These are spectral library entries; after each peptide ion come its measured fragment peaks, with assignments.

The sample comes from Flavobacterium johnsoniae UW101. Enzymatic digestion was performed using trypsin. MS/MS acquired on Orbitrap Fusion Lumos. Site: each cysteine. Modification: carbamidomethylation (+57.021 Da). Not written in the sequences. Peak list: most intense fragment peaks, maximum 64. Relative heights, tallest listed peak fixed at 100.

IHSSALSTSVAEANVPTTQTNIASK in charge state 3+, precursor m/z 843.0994
(166.060, 5);
(169.132, 5);
(171.112, 4) = int. VA;
(173.091, 4) = int. AE-CO;
(186.086, 4) = int. AN;
(186.123, 4);
(199.107, 5) = int. PT;
(201.085, 13) = int. AE;
(234.122, 5);
(234.144, 6) = y2;
(248.021, 4);
(251.149, 19) = b2;
(305.180, 9) = y3;
(315.128, 6) = int. EAN;
(329.181, 5) = int. TNI;
(338.181, 4) = b3;
(371.189, 4) = int. VAEA;
(386.165, 7) = int. AEAN;
(424.715, 11);
(428.212, 7) = int. PTTQ;
(433.720, 9) = b9-H2O 2+;
(478.236, 5) = b5-H2O;
(483.254, 9) = b10-H2O 2+;
(496.249, 16) = b5;
(511.248, 6);
(521.777, 6) = y10-H2O 2+;
(529.258, 4) = int. PTTQT;
(530.784, 13) = y10 2+;
(532.306, 8) = y5;
(560.170, 4);
(608.266, 4);
(609.333, 11) = b6;
(618.647, 4);
(633.354, 14) = y6;
(643.300, 9) = int. PTTQTN;
(678.349, 5) = b7-H2O;
(696.362, 6) = b7;
(756.387, 9);
(761.404, 7) = y7;
(779.396, 5) = b8-H2O;
(791.390, 4);
(797.411, 5) = b8;
(827.422, 6);
(848.421, 12);
(862.458, 13) = y8;
(866.432, 20) = b9-H2O;
(884.443, 11) = b9;
(933.445, 4);
(947.493, 4);
(963.500, 13) = y9;
(965.498, 17) = b10-H2O;
(973.486, 6);
(983.514, 8) = b10;
(1042.542, 6) = y10-H2O;
(1043.538, 10) = y10-NH3;
(1054.545, 11) = b11;
(1060.556, 100) = y10;
(1159.625, 5) = y11;
(1168.487, 7);
(1183.591, 10) = b12;
(1254.627, 10) = b13;
(1274.678, 5);
(1283.510, 16);
(1368.659, 8) = b14
Match confidence: 99%

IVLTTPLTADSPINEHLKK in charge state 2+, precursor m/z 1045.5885
(183.148, 17) = int. PL-CO;
(185.091, 22) = int. SP;
(185.164, 59) = a2;
(187.143, 8) = int. LT-CO;
(197.127, 13) = int. LT-H2O;
(211.143, 17) = int. PL;
(213.159, 100) = b2;
(215.138, 20) = int. LT;
(251.149, 8) = int. HL;
(269.184, 7);
(275.206, 11) = y2;
(280.164, 21) = int. SPI-H2O;
(294.180, 10) = int. TPL-H2O;
(296.195, 19) = int. VLT-H2O;
(298.175, 29) = int. SPI;
(312.190, 14) = int. TPL;
(314.206, 9) = int. VLT;
(316.185, 6) = int. LTT;
(326.242, 21) = b3;
(379.233, 11);
(381.150, 6) = int. NEH;
(388.290, 6) = y3;
(397.243, 18);
(409.279, 20) = b4-H2O;
(427.289, 9) = b4;
(492.316, 7);
(494.233, 6) = int. INEH;
(498.254, 11) = int. PLTAD;
(510.326, 15) = b5-H2O;
(525.348, 22) = y4;
(585.284, 6) = int. PLTADS;
(591.286, 9) = int. PINEH;
(654.390, 8) = y5;
(678.316, 8);
(704.368, 10) = int. PINEHL;
(768.431, 19) = y6;
(772.920, 5) = y14-H2O 2+;
(781.925, 13) = y14 2+;
(791.400, 11);
(832.459, 10);
(864.378, 5);
(919.494, 9);
(965.425, 6);
(978.567, 37) = y8;
(1038.502, 8);
(1047.588, 7) = y9-H2O;
(1065.597, 65) = y9;
(1078.509, 7);
(1147.566, 7);
(1175.560, 21);
(1180.623, 28) = y10;
(1206.602, 6);
(1251.660, 29) = y11;
(1288.643, 17);
(1335.690, 5) = y12-NH3;
(1352.706, 38) = y12;
(1416.736, 15);
(1434.746, 8);
(1465.787, 12) = y13;
(1544.829, 12) = y14-H2O;
(1545.822, 15) = y14-NH3;
(1562.839, 96) = y14;
(1663.883, 10) = y15;
(1764.935, 7) = y16
Match confidence: 99%

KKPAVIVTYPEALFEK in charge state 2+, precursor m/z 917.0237
(147.112, 11) = y1;
(169.088, 4);
(169.096, 69);
(178.210, 9);
(185.163, 6);
(205.132, 5);
(213.159, 7);
(222.159, 11);
(226.155, 4);
(227.102, 12);
(239.738, 4);
(240.169, 10) = b2-NH3;
(257.196, 23) = b2;
(258.143, 11) = y2-H2O;
(268.164, 100) = int. PAV;
(276.154, 12) = y2;
(277.116, 5);
(296.195, 6);
(298.138, 30) = int. PEA;
(346.175, 5);
(353.253, 24);
(381.248, 42) = int. PAVI;
(387.201, 5);
(395.262, 5);
(411.222, 19) = int. PEAL;
(423.222, 22) = y3;
(450.272, 5);
(461.203, 6) = int. YPEA;
(480.316, 16) = int. PAVIV;
(509.346, 5);
(510.670, 4);
(514.264, 6);
(524.352, 8) = b5;
(530.294, 10);
(536.305, 16) = y4;
(544.237, 7);
(558.290, 8) = int. PEALF;
(563.352, 8);
(581.364, 8) = int. PAVIVT;
(607.342, 20) = y5;
(627.345, 5);
(658.317, 4);
(661.313, 5);
(675.331, 5);
(687.331, 10) = int. PEALFE;
(726.417, 6);
(726.691, 5);
(733.621, 4);
(736.501, 5) = b7;
(800.390, 5);
(822.409, 4);
(833.436, 78) = y7;
(996.500, 24) = y8;
(1000.606, 7) = b9;
(1097.545, 34) = y9;
(1196.613, 29) = y10;
(1297.738, 6) = b12;
(1309.696, 21) = y11;
(1327.384, 5);
(1408.760, 10) = y12;
(1479.777, 5);
(1576.852, 10) = y14;
(1577.858, 13) = y14 isotope;
(1807.751, 5)
Match confidence: 99%

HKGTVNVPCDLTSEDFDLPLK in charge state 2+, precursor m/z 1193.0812
(173.967, 6);
(176.117, 5);
(183.148, 22) = int. LP-CO;
(211.143, 19) = int. LP;
(245.140, 7);
(248.149, 17) = b2-H2O;
(260.196, 18) = y2;
(266.159, 35) = b2;
(274.724, 7);
(279.826, 8);
(292.165, 7);
(327.127, 14);
(338.142, 7);
(357.248, 100) = y3;
(373.116, 22) = int. PCD;
(454.228, 9);
(470.331, 27) = y4;
(477.445, 7);
(486.200, 11) = int. PCDL;
(495.303, 9) = a5;
(523.294, 10) = b5;
(550.241, 8);
(571.355, 11);
(587.247, 13) = int. PCDLT;
(599.347, 13);
(602.179, 8);
(619.327, 11) = b6-H2O;
(620.313, 7) = b6-NH3;
(637.336, 18) = b6;
(637.578, 7);
(691.391, 8);
(708.341, 8);
(708.410, 31) = a7;
(711.328, 9);
(718.394, 17) = b7-H2O;
(719.378, 12) = b7-NH3;
(732.428, 12) = y6;
(736.406, 60) = b7;
(803.325, 8);
(847.454, 15) = y7;
(918.346, 17);
(936.198, 8);
(1108.514, 9) = b10;
(1180.438, 30);
(1184.589, 9);
(1221.605, 11) = b11;
(1277.649, 10) = y11;
(1345.642, 9);
(1649.762, 26) = y14;
(1916.818, 10)
Match confidence: 99%

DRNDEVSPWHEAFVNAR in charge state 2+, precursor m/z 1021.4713
(175.118, 30) = y1;
(246.155, 8) = y2;
(255.107, 23) = b2-NH3;
(272.134, 14) = b2;
(289.160, 7);
(343.171, 13) = y3-NH3;
(360.197, 11) = y3;
(369.150, 7) = b3-NH3;
(386.176, 20) = b3;
(404.188, 8);
(429.218, 9);
(459.265, 11) = y4;
(484.176, 16) = b4-NH3;
(501.203, 71) = b4;
(602.247, 7) = a5;
(606.333, 9) = y5;
(613.218, 14) = b5-NH3;
(614.303, 6);
(618.769, 14) = b10 2+;
(630.244, 29) = b5;
(657.322, 7) = y11 2+;
(677.369, 61) = y6;
(683.290, 32) = b11 2+;
(701.317, 9) = a6;
(712.286, 6) = b6-NH3;
(718.809, 40) = b12 2+;
(729.312, 13) = b6;
(769.346, 6);
(778.346, 7);
(788.351, 10) = a7;
(792.342, 12) = b13 2+;
(798.333, 9) = b7-H2O;
(806.411, 31) = y7;
(816.343, 22) = b7;
(899.395, 7);
(943.466, 32) = y8;
(955.444, 23) = y16-NH3 2+;
(963.957, 100) = y16 2+;
(982.447, 7);
(991.459, 15);
(1004.451, 12);
(1006.467, 12);
(1012.464, 26) = p-H2O 2+;
(1012.960, 93) = p-NH3 2+;
(1071.479, 23) = a9;
(1099.471, 34) = b9;
(1129.547, 12) = y9;
(1208.546, 7);
(1209.561, 9) = y10-NH3;
(1226.598, 73) = y10;
(1236.531, 13) = b10;
(1313.628, 43) = y11;
(1337.577, 10) = a11;
(1365.570, 18) = b11;
(1412.694, 29) = y12;
(1523.719, 7) = y13-H2O;
(1524.715, 9) = y13-NH3;
(1541.735, 56) = y13;
(1639.751, 6) = y14-NH3;
(1656.758, 8) = y14;
(1754.788, 7);
(1770.803, 12) = y15;
(1839.815, 7);
(1885.828, 7)
Match confidence: 99%

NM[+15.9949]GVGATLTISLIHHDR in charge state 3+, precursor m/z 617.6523
(169.132, 21);
(170.092, 15);
(173.127, 48);
(175.118, 51) = y1;
(179.045, 11);
(181.060, 41);
(183.054, 10);
(183.112, 28);
(187.143, 12);
(196.144, 20);
(197.127, 36);
(198.086, 17) = b2-CH4SO;
(201.122, 34);
(212.102, 15) = int. GAT-H2O;
(214.154, 29);
(215.138, 13);
(230.112, 15) = int. GAT;
(233.128, 17);
(244.092, 11);
(245.058, 10) = b2-NH3;
(254.149, 36);
(261.121, 20);
(262.084, 43) = b2;
(263.137, 10);
(272.159, 25);
(276.210, 12);
(292.129, 11);
(298.175, 12);
(319.105, 18) = b3;
(346.453, 11);
(390.164, 25);
(401.284, 19);
(427.203, 23) = y3;
(464.210, 20);
(521.234, 41);
(538.260, 14);
(564.260, 52) = y4;
(599.392, 11);
(634.316, 19);
(644.368, 15);
(653.362, 16) = y11 2+;
(677.344, 36) = y5;
(688.394, 32);
(704.888, 13);
(717.392, 16) = y13 2+;
(734.375, 11);
(781.428, 27);
(789.442, 39);
(790.433, 32) = y6;
(791.427, 14);
(850.390, 52);
(877.458, 100) = y7;
(882.473, 57);
(922.497, 12);
(963.481, 38);
(990.541, 31) = y8;
(995.555, 19);
(996.562, 24);
(1007.537, 11);
(1034.514, 67);
(1091.590, 57) = y9;
(1096.606, 38);
(1121.541, 42);
(1205.686, 11)
Match confidence: 99%